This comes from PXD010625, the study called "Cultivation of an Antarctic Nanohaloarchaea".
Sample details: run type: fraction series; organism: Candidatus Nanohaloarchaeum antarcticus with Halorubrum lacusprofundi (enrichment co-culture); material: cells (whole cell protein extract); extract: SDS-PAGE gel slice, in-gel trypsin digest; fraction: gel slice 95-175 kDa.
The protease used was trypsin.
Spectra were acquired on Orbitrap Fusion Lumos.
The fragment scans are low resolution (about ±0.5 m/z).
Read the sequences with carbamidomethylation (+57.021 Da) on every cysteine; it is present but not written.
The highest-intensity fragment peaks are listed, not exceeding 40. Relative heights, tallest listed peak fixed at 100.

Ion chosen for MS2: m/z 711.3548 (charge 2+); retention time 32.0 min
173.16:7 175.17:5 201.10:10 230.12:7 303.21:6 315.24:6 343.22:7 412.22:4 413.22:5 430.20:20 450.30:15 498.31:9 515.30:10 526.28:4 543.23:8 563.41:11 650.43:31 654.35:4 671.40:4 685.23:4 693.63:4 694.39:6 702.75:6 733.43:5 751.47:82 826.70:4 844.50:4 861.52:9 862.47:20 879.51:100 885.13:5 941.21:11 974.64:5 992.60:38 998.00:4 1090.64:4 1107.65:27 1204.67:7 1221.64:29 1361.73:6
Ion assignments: 175.17 y1+ +R, 303.21 y2+ +Q, 450.30 y3+ +F, 563.41 y4+ +L, 650.43 y5+ +S, 751.47 y6+ +T, 879.51 y7+ +Q, 992.60 y8+ +L, 1107.65 y9+ +D, 1221.64 y10+ +N, 201.10 b2+ +AE, 315.24 b3+ +N, 430.20 b4+ +D, 543.23 b5+ +L, 671.40 b6+ +Q, 733.43 y6-H2O+, 861.52 y7-H2O+, 862.47 y7-NH3+, 974.64 y8-H2O+, 1090.64 y9-NH3+, 1204.67 y10-NH3+, 412.22 b4-H2O+, 413.22 b4-NH3+, 526.28 b5-NH3+, 654.35 b6-NH3+, 173.16 a2+, 515.30 a5+
Candidate peptides:
  AENDLQTSLFQR - very high, 99%
Share of listed intensity explained: 86% | Bond coverage: 10 of 11 | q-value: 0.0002 | Order taken from the database: A1-E2